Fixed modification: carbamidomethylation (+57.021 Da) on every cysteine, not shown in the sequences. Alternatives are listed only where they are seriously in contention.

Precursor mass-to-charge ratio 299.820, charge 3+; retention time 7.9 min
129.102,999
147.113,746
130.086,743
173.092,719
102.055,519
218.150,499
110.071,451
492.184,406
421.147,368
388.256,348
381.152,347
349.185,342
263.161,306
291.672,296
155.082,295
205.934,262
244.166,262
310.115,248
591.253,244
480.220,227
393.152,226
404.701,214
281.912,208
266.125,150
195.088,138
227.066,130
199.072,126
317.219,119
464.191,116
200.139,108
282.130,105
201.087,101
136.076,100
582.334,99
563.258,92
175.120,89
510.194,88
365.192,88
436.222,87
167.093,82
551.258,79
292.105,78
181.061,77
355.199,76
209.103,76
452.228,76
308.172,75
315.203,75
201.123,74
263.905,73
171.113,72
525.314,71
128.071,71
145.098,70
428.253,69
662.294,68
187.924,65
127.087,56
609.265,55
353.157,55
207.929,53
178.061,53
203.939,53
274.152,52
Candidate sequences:
- AEDGHAVAK [0.99]
Molecular formula: C37H60N12O14
Calculated mass: 896.4352 Da
Cleavages seen: 7 of 8
Stretches of unproven order: A1-E2
Fragment matches:
129.102,999 y1-H2O
147.113,746 y1
130.086,743 y1-NH3
173.092,719 a2
102.055,519 imm. E
218.150,499 y2
110.071,451 imm. H
492.184,406 b5-H2O
421.147,368 n/a
388.256,348 y4
381.152,347 int. DGHA
349.185,342 y7 2+
263.161,306 y5 2+
291.672,296 y6 2+
155.082,295 n/a
205.934,262 n/a
244.166,262 n/a
310.115,248 int. DGH
591.253,244 n/a
480.220,227 n/a
393.152,226 n/a
404.701,214 y8-H2O 2+
281.912,208 n/a
266.125,150 int. GHA
195.088,138 int. GH
227.066,130 n/a
199.072,126 n/a
317.219,119 y3
464.191,116 n/a
200.139,108 y2-H2O
282.130,105 n/a
201.087,101 b2
136.076,100 n/a
582.334,99 y6
563.258,92 n/a
175.120,89 n/a
510.194,88 b5
365.192,88 int. GHAV
436.222,87 n/a
167.093,82 int. GH-CO
551.258,79 n/a
292.105,78 n/a
181.061,77 n/a
355.199,76 n/a
209.103,76 int. HA
452.228,76 n/a
308.172,75 int. HAV
315.203,75 n/a
201.123,74 y2-NH3
263.905,73 n/a
171.113,72 int. AV
525.314,71 y5
128.071,71 n/a
145.098,70 n/a
428.253,69 n/a
662.294,68 b7-H2O
187.924,65 n/a
127.087,56 n/a
609.265,55 n/a
353.157,55 n/a
207.929,53 n/a
178.061,53 n/a
203.939,53 n/a
274.152,52 n/a

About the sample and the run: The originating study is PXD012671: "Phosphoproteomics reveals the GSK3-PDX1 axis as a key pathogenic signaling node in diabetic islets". The study covers Homo sapiens and Mus musculus. Cleavage enzyme: trypsin. Mass spectrometer Q Exactive, fragmentation HCD.